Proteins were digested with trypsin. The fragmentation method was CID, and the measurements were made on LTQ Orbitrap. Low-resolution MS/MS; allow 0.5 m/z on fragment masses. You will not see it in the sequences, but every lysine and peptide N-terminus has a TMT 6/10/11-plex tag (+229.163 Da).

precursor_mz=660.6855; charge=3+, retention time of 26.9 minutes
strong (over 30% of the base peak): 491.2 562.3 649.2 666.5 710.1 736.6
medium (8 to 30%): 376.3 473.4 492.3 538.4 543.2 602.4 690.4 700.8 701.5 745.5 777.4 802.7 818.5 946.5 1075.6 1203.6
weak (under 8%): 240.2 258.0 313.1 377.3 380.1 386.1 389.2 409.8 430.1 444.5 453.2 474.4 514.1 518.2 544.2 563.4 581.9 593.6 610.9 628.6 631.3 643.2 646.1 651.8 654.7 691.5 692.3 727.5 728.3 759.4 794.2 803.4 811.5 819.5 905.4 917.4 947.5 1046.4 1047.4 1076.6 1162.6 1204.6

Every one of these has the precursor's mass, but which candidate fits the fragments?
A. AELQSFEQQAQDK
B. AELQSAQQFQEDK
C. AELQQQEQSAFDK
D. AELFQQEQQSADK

D

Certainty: very high
Annotated peaks: 376.3 -> y1 | 377.3 -> y1 13C | 389.2 -> y5++ | 430.1 -> b2 | 453.2 -> y6++ | 491.2 -> y2 | 492.3 -> y2 13C | 538.4 -> b7++ | 543.2 -> b3 | 562.3 -> y3 | 563.4 -> y3 13C | 581.9 -> y8++ | 602.4 -> b8++ | 631.3 -> y4-H2O | 649.2 -> y4 | 666.5 -> b9++ | 690.4 -> b4 | 691.5 -> b4 13C | 700.8 -> b10-H2O++ | 710.1 -> b10++ | 736.6 -> b11-H2O++ | 745.5 -> b11++ | 759.4 -> y5-H2O | 777.4 -> y5 | 802.7 -> b12++ | 818.5 -> b5 | 819.5 -> b5 13C | 905.4 -> y6 | 946.5 -> b6 | 947.5 -> b6 13C | 1075.6 -> b7 | 1076.6 -> b7 13C | 1162.6 -> y8 | 1203.6 -> b8 | 1204.6 -> b8 13C